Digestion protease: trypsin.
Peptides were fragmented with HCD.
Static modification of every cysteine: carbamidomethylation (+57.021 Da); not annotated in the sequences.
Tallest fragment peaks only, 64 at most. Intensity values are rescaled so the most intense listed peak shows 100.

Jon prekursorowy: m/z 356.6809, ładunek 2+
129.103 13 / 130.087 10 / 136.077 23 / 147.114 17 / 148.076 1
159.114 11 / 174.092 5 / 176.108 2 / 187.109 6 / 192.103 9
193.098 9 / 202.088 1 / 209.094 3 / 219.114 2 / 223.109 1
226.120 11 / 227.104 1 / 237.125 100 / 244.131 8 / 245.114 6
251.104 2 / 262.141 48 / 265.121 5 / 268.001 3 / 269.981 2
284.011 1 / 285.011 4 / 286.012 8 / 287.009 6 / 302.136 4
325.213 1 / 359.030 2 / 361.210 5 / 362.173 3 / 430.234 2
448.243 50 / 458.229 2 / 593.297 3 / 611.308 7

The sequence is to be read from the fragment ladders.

Charge 2+ and m/z 356.6809 put the neutral mass of the precursor at 711.347 Da.

For the y series, read from the C-terminus and start from water plus a proton (19.018):
y1 147.114: +128.096 = K
y2 262.141: +115.027 = D
y3 361.210: +99.069 = V
y4 448.243: +87.033 = S
y5 611.308: +163.065 = Y
From the last y ion to the whole peptide (MH+): 101.05 = T

For the matched peptide, TYSVDK, the calculated mass is 711.344 Da.

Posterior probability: 0.99
Peak identities:
147.114,y1
262.141,y2
361.210,y3
448.243,y4
611.308,y5
265.121,b2
129.103,y1-18
130.087,y1-17
244.131,y2-18
245.114,y2-17
430.234,y4-18
593.297,y5-18
237.125,a2
159.114,internal SV-28
187.109,internal SV
223.109,internal YS-28
251.104,internal YS
302.136,internal SVD
136.077,imm(Y)